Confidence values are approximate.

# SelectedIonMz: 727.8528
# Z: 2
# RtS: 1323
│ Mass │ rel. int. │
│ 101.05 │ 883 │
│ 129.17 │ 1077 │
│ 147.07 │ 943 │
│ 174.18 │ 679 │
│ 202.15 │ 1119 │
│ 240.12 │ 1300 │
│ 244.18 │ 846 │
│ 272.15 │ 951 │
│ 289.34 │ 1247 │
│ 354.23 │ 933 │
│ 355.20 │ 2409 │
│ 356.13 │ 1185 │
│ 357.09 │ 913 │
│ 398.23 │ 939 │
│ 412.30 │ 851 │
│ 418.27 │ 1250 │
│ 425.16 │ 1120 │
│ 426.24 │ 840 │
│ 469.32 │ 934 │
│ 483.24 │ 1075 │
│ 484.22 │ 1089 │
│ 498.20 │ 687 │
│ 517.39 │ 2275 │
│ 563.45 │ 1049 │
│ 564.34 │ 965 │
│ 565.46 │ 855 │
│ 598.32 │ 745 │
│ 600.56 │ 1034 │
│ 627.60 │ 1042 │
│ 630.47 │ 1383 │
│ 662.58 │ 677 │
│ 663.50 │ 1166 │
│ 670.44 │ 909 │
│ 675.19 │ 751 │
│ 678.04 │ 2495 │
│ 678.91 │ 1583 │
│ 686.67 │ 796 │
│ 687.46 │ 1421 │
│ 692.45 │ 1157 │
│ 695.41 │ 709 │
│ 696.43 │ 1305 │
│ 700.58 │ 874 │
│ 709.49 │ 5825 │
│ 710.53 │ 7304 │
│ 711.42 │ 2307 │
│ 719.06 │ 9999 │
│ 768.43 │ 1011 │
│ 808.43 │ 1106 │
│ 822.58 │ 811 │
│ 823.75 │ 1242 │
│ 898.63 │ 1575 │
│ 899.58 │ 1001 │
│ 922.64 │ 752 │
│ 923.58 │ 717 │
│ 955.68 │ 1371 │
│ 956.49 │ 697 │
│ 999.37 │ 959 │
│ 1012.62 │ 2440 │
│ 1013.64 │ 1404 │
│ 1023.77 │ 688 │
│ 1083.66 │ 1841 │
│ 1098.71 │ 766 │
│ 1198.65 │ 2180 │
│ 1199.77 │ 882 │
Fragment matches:
m/z 240.12: b2-NH3
m/z 289.34: y2
m/z 354.23: b3-H2O
m/z 355.20: b3-NH3
m/z 418.27: y3
m/z 483.24: b5-NH3
m/z 517.39: y4
m/z 630.47: y5
m/z 670.44: y6-NH3
m/z 687.46: y6
m/z 719.06: precursor-H2O++
m/z 768.43: b8
m/z 808.43: b9-NH3
m/z 898.63: y8
m/z 899.58: y8 13C
m/z 955.68: y9
m/z 956.49: y9 13C
m/z 1012.62: y10
m/z 1013.64: y10 13C
m/z 1083.66: y11
m/z 1198.65: y12
m/z 1199.77: y12 13C
Sequence: QQDAGGPNGLVENR
Match confidence: very high
Modified residues: none
Matched intensity: 43%
Source protein: Carrier superfamily protein (TGME49_314710, S8GBV4)
Location: 313-326
Species: Toxoplasma gondii
Measured neutral mass: 1453.691 Da
Residues whose order the peaks leave open: P7-N8, N13-R14

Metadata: This sample is of Toxoplasma gondii origin. The peptides come from proteins digested with trypsin. Instrument used: Orbitrap Eclipse. Fragment masses are of low resolution, good to about 0.5 m/z.